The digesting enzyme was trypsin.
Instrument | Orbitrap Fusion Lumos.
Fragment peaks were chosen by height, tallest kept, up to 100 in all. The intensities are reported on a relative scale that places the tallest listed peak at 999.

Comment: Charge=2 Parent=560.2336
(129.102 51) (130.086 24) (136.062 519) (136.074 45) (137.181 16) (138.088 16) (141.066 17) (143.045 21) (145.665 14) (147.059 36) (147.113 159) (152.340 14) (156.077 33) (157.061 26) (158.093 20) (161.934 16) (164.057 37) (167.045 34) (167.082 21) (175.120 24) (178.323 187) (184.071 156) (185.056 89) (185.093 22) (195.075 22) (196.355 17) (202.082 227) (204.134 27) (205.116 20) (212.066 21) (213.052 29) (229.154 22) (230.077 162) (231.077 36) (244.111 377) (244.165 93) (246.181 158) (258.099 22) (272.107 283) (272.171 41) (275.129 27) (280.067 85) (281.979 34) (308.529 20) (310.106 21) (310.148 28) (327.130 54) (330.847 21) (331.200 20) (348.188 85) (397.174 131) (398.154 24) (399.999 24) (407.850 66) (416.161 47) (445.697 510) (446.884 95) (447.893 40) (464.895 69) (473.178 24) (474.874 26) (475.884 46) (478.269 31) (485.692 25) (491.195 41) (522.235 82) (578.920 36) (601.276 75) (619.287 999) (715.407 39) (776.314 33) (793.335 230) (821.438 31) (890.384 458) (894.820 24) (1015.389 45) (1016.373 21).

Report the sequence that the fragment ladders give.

For the precursor at m/z 560.2336 in charge state 2+, the neutral mass is 1118.453 Da.

Starting from water plus a proton (19.018), the y series reads from the C-terminus:
y1 147.113: +128.095 = K
y2 204.134: +57.021 = G
y4 348.188: +144.054 = a mass that would fit G + S
y5 522.235: +174.047 = C(+71.04)
y6 619.287: +97.052 = P
y7 793.335: +174.048 = C(+71.04)
y8 890.384: +97.049 = P
MH+ minus the last y ion: 229.08 = a mass that would fit D + N

b fragments, read from the N-terminus, starting with one proton (1.007):
b2 230.077: +229.070 = a mass that would fit D + N
b3 327.130: +97.053 = P

Putting the steps together: [229.070]PC[Propionamide]PC[Propionamide][144.054]GK. This is not a full sequence.

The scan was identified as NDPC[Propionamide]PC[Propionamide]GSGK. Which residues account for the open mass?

ND weighs 229.070, for the gap of 229.070.
GS weighs 144.053, for the gap of 144.054.
Whole peptide: calculated 1118.448 Da, measured 1118.453.

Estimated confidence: 99%
Identified fragments: 129.102 -> y_1-H2O; 130.086 -> y_1-NH3; 147.113 -> y_1; 202.082 -> a_2; 204.134 -> y_2; 212.066 -> b_2-H2O; 213.052 -> b_2-NH3; 230.077 -> b_2; 244.111 -> internal PC[Propionamide]-CO; 272.107 -> internal PC[Propionamide]; 310.106 -> b_3-NH3; 310.148 -> y_6²⁺; 327.130 -> b_3; 348.188 -> y_4; 397.174 -> y_7²⁺; 416.161 -> internal PC[Propionamide]GS; 445.697 -> y_8²⁺; 473.178 -> internal PC[Propionamide]GSG; 522.235 -> y_5; 601.276 -> y_6-H2O; 619.287 -> y_6; 776.314 -> y_7-NH3; 793.335 -> y_7; 890.384 -> y_8